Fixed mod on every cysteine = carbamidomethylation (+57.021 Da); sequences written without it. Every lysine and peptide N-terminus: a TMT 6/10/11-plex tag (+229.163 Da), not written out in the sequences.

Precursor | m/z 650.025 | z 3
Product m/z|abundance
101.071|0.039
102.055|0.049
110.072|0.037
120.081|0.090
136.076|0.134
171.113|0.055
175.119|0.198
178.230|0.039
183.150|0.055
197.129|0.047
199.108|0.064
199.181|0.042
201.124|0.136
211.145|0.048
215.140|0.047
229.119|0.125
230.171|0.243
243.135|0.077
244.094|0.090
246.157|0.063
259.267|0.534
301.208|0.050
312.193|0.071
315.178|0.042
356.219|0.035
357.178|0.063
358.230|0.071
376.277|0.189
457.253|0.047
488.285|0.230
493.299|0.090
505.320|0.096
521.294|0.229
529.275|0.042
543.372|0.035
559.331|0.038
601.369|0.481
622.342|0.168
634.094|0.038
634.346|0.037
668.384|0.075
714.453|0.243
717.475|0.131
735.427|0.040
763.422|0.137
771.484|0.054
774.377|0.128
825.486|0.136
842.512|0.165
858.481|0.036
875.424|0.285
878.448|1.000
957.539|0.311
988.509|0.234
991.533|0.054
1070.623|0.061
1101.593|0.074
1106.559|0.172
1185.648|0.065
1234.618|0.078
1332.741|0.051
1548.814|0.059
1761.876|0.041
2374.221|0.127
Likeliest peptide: AGYEIDIDQLIELAR 99%
Modifications: only the fixed ones
Elemental formula: C84[13C]4H143N20[15N]O28
Share of listed intensity explained: 61%
Bond coverage: 12 of 14
Protein's organism: Bacillus subtilis
Order not shown by the fragments: E4-I5, E12-L13
Fragment matches:
b6 878.448
y5 601.369
y8 957.539
tag ion 230.171
y6 714.453
y4 488.285
b3 521.294
y1 175.119
b8 1106.559
y7 842.512
b5 763.422
y7-NH3 825.486
internal-ID-CO 201.124
imm(Y) 136.076
internal-ID 229.119
internal-DQ 244.094
a3 493.299
b9 1234.618
internal-EI 243.135
b2 358.230
y10 1185.648
internal-IDQ 357.178
y2 246.157
y9 1070.623
b7 991.533
b1 301.208
imm(E) 102.055
internal-EI-CO 215.140
a5 735.427
imm(Q) 101.071
internal-LIE 356.219

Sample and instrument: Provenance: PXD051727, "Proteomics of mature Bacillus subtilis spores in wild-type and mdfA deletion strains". The sample comes from Bacillus subtilis PY79. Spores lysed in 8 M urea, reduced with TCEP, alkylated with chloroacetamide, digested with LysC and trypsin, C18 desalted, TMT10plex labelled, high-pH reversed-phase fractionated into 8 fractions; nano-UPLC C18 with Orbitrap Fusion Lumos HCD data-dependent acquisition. Sample details: strain: PY79; material: mature spores; extract: high pH reversed-phase peptide fraction; fraction: 3. The proteins had been digested by trypsin.